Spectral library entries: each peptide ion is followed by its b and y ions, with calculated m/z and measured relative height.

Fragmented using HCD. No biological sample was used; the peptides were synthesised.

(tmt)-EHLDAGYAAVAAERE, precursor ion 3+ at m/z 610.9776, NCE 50
148.060 4 y1
248.639 22 b2²⁺
288.143 2 y5²⁺
304.162 14 y2
305.182 7 b3²⁺
359.213 61 b1
362.695 88 b4²⁺
398.214 13 b5²⁺
426.724 32 b6²⁺
433.204 3 y3
496.272 100 b2
504.241 9 y4
508.256 1 b7²⁺
575.278 19 y5
609.356 8 b3
674.347 8 y6
724.383 22 b4
745.384 9 y7
795.420 5 b5
816.421 6 y8
852.441 13 b6
1036.506 1 y10

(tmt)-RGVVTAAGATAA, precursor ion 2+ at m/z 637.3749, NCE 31
161.092 16 y2
262.140 12 y3
333.177 1 y4
386.271 2 b1
390.198 1 y5
407.261 7 b6²⁺
442.779 13 b7²⁺
461.235 1 y6
471.290 41 b8²⁺
506.809 74 b9²⁺
542.361 2 b3
557.333 100 b10²⁺
592.851 42 b11²⁺
641.430 4 b4
742.477 1 b5
813.514 4 b6
884.552 5 b7
941.573 6 b8
1012.610 11 b9
1113.658 4 b10

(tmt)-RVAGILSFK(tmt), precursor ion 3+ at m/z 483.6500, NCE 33
193.639 4 b1²⁺
243.174 1 b2²⁺
262.176 7 y2²⁺
278.692 3 b3²⁺
305.692 2 y3²⁺
307.203 17 b4²⁺
362.234 2 y4²⁺
363.745 26 b5²⁺
376.276 49 y1
386.271 2 b1
420.287 42 b6²⁺
463.803 29 b7²⁺
523.344 54 y2
537.337 6 b8²⁺
610.376 100 y3
613.398 7 b4
723.460 22 y4
726.482 21 b5
836.544 1 y5
839.566 6 b6
893.566 2 y6
926.598 4 b7
964.603 1 y7
1073.667 1 b8

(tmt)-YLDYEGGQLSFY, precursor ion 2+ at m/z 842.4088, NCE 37
182.081 21 y1
329.150 14 y2
393.234 18 b1
506.318 18 b2
621.345 100 b3
784.408 66 b4
913.450 84 b5
970.472 35 b6
1027.493 44 b7
1155.552 58 b8
1268.636 6 b9
1355.668 2 b10

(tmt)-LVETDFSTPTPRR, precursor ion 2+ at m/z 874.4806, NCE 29
175.119 61 y1
331.220 3 y2
343.254 41 b1
428.273 4 y3
442.323 19 b2
481.264 3 y8²⁺
529.320 100 y4
571.365 18 b3
626.373 7 y5
672.413 5 b4
787.440 74 b5
814.453 5 y7
934.508 7 b6
961.521 24 y8
1021.540 13 b7
1122.588 12 b8
1177.596 7 y10
1219.641 21 b9
1306.639 3 y11
1320.688 4 b10
1405.707 5 y12
1417.741 3 b11
1573.842 17 b12

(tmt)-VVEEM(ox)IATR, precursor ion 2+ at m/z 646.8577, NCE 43
175.119 77 y1
276.167 10 y2
329.239 57 b1
347.204 12 y3
428.307 39 b2
460.288 15 y4
557.350 56 b3
686.392 100 b4
833.428 16 b5
964.477 2 y8

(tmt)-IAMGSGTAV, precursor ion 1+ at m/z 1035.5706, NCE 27
343.254 83 b1
347.193 1 y4
414.291 94 b2
434.225 1 y5
491.246 5 y6
545.332 100 b3
602.353 49 b4
622.286 11 y7
689.385 57 b5
693.324 19 y8
746.407 36 b6
847.455 89 b7
918.492 94 b8

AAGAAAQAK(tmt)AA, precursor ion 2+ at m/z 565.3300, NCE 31
143.081 17 b2
200.103 64 b3
271.140 100 b4
342.177 76 b5
413.214 42 b6
485.288 37 b9²⁺
518.350 54 y3
520.806 54 b10²⁺
589.387 95 y4
717.446 98 y5
788.483 96 y6
859.520 59 y7

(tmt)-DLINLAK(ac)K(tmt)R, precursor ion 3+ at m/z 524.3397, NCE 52
175.119 40 y1
266.692 1 y2²⁺
345.197 100 b1
387.263 2 y4²⁺
443.805 1 y5²⁺
458.281 63 b2
500.827 1 y6²⁺
557.369 2 y7²⁺
571.365 24 b3
613.911 2 y8²⁺
685.408 26 b4
702.482 1 y3
773.519 2 y4
798.492 5 b5
869.529 3 b6
1000.646 3 y6
1113.731 1 y7

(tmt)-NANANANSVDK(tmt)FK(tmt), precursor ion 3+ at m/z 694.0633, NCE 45
344.213 100 b1
376.276 69 y1
415.250 58 b2
440.805 38 y3²⁺
498.318 5 y4²⁺
523.344 49 y2
529.293 95 b3
547.852 3 y5²⁺
591.368 3 y6²⁺
600.330 61 b4
648.390 2 y7²⁺
683.908 2 y8²⁺
714.373 62 b5
785.410 23 b6
880.602 18 y3
899.453 25 b7
986.485 13 b8
995.629 12 y4
1085.554 4 b9
1094.697 4 y5
1181.729 7 y6
1200.581 19 b10
1295.772 4 y7
1366.809 3 y8

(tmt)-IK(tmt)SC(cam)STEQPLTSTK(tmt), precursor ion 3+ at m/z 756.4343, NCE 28
343.254 2 b1
350.760 2 b2²⁺
376.276 7 y1
438.274 18 y6²⁺
474.291 2 b4²⁺
477.323 8 y2
502.303 1 y7²⁺
517.807 4 b5²⁺
564.355 16 y3
568.331 6 b6²⁺
632.852 29 b7²⁺
665.403 25 y4
696.881 100 b8²⁺
745.408 7 b9²⁺
778.487 7 y5
801.950 14 b10²⁺
852.474 5 b11²⁺
875.540 32 y6
963.024 1 y13²⁺
1003.599 2 y7
1264.697 2 b7
1392.756 3 b8

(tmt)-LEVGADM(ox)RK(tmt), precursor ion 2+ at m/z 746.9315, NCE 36
343.254 24 b1
376.276 32 y1
472.297 36 b2
532.377 4 y2
571.365 16 b3
628.387 8 b4
679.412 32 y3
699.424 8 b5
814.451 100 b6
922.498 4 y6
1150.609 4 y8